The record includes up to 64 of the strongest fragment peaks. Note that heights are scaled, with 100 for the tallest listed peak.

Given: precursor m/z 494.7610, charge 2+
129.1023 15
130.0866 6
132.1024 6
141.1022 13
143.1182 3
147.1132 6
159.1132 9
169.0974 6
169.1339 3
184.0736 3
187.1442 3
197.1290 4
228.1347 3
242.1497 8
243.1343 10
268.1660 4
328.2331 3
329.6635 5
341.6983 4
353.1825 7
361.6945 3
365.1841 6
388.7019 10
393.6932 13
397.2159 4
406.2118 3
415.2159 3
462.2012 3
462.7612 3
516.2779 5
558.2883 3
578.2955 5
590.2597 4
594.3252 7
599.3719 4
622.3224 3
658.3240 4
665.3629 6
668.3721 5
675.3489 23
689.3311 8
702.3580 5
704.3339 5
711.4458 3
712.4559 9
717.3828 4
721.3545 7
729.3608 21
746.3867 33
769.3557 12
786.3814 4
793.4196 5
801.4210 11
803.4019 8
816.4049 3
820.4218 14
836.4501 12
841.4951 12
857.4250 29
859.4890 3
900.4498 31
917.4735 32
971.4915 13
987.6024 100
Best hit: APVKDM(ox)AQL - almost certain
Mods: oxidation on M6; Elemental formula: C42H73N11O14S; Calculated monoisotopic mass: 987.5059 Da; Mass error: +1.5 ppm; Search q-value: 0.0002; Protein: Microtubule-associated protein 4 (MAP4, P27816); Protein's organism: Homo sapiens
Fragment ions: y1 132.1024, a2 141.1022, b2 169.0974, y2-H2O 242.1497, y2-NH3 243.1343, b3 268.1660, b6^2+ 329.6635, b7^2+ 365.1841, int KDM(ox)A 462.2012, precursor-CH4SO^2+ 462.7612, b6-CH4SO 594.3252, b6 658.3240, b7-CH4SO 665.3629, y6-NH3 704.3339, y6 721.3545, b7 729.3608, b8-CH4SO 793.4196, y7-NH3 803.4019, y7 820.4218, b8 857.4250, y8-NH3 900.4498, y8 917.4735

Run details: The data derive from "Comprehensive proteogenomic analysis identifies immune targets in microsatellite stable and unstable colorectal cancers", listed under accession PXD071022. The specimen is from Homo sapiens. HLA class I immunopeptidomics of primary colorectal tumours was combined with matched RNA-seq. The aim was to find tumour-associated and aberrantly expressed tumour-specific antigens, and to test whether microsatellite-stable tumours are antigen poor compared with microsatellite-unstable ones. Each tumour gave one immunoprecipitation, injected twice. Sample details: material: primary tumor tissue (colon); clinical group: gastrointestinal stromal tumor; extract: HLA class I peptides (W6/32 immunoprecipitation). Prep note: protease digestion skipped. The experiment used Orbitrap Ascend as its mass spectrometer.